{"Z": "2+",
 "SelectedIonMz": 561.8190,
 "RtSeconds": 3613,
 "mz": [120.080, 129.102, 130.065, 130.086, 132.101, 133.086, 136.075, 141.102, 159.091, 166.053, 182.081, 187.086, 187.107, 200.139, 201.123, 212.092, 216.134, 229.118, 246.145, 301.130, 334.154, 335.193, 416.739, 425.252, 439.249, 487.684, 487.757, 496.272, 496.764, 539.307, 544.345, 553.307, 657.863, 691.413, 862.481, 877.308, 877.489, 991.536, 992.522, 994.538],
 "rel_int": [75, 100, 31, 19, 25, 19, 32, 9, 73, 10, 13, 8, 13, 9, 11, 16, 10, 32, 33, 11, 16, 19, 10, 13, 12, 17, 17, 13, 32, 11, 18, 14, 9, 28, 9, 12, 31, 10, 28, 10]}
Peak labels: 132.101 is y1 +L; 246.145 is y2 +N; 994.538 is y8; 216.134 is b2 +KS; 544.345 is b5 +KSI; 691.413 is b6 +F; 877.489 is b7 +W; 439.249 is b7++; 991.536 is b8 +N; 496.272 is b8++; 229.118 is y2-NH3; 487.757 is b8-NH3++; 553.307 is p-NH3++; 201.123 is SI internal; 301.130 is WN internal; 334.154 is FW internal; 120.080 is F immonium; 159.091 is W immonium
First choice: KSKSIFWNL
ID confidence: almost certain
Formula: C54H83N13O13 | Calculated mass: 1121.6233 Da | Explained intensity: 50% | Taxon: Homo sapiens

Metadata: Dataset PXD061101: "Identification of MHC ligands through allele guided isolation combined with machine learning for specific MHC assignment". Sample origin: Homo sapiens. Sample details: strain: LP-1; material: cell line MHC class I immunopeptides; extract: sequential acetonitrile elution (mix). Data were acquired on peptides that had not been treated with a protease. Measured on Q Exactive (HCD).